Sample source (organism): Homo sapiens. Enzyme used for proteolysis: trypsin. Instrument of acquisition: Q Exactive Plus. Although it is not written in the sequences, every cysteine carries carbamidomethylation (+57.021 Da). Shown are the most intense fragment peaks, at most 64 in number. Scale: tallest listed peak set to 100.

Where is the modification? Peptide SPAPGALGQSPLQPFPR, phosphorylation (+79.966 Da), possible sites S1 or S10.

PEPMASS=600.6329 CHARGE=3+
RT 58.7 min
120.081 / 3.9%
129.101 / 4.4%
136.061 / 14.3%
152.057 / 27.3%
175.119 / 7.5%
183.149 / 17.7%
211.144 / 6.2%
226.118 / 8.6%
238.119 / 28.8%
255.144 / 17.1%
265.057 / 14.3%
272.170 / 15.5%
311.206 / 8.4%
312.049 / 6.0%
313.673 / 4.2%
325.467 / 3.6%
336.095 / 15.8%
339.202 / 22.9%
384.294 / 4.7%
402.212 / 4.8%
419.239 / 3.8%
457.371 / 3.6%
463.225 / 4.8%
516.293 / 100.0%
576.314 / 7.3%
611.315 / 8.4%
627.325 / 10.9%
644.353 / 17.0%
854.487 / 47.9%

Modification at S1 explains b2 at 265.057 and b3 at 336.095; modification at S10 does not. Position of the modification: S1. Written out: S[+79.9663]PAPGALGQSPLQPFPR.

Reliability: 98%
What each peak is: 120.081 -> imm(F) | 175.119 -> y1 | 183.149 -> internal PL-CO | 211.144 -> internal PL | 226.118 -> internal QP | 238.119 -> b3-H3PO4 | 255.144 -> y2-NH3 | 265.057 -> b2 | 272.170 -> y2 | 336.095 -> b3 | 339.202 -> internal PLQ | 402.212 -> y3-NH3 | 419.239 -> y3 | 463.225 -> b6-H3PO4 | 516.293 -> y4 | 576.314 -> b7-H3PO4 | 627.325 -> y5-NH3 | 644.353 -> y5 | 854.487 -> y7